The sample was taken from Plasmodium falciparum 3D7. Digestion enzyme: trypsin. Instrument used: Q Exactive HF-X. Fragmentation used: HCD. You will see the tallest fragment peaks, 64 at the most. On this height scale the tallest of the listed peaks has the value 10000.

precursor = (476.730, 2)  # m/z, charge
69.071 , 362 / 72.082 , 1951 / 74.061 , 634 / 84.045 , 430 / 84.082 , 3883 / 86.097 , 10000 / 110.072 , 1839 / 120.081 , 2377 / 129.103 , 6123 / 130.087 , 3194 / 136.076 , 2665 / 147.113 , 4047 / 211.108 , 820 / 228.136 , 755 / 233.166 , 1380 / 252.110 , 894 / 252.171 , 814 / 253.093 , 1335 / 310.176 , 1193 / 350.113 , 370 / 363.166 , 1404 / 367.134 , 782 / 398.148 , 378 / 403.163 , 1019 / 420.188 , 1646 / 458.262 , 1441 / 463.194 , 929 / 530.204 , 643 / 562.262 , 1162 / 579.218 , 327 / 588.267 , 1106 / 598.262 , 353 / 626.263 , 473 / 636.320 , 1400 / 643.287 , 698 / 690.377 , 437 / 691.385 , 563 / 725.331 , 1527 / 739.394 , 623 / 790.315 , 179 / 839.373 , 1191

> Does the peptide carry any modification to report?
No, there is none to report.

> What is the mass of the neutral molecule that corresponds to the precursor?
With 1.00728 as the proton mass, (m/z − 1.00728) × 2 = 951.445 Da.

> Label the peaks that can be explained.
y_1+ = 147.113 | y_2+ = 310.176 | y_4+ = 588.267 | y_5+ = 725.331 | y_5++ = 363.166 | y_6+ = 839.373 | y_6++ = 420.188 | b_2+ = 228.136 | b_5+ = 643.287 | y_1-H2O+ = 129.103 | y_1-NH3+ = 130.087 | b_2-NH3+ = 211.108 | b_4-NH3+ = 463.194 | b_5-NH3+ = 626.263 | int NH = 252.110 | int HD = 253.093 | int NHDY = 530.204 | int HDYY = 579.218 | Imm-K-NH3 = 84.082 | Imm-L/I = 86.097 | Imm-H = 110.072 | Imm-Y = 136.076

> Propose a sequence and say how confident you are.
INHDYYK
Conf.: confident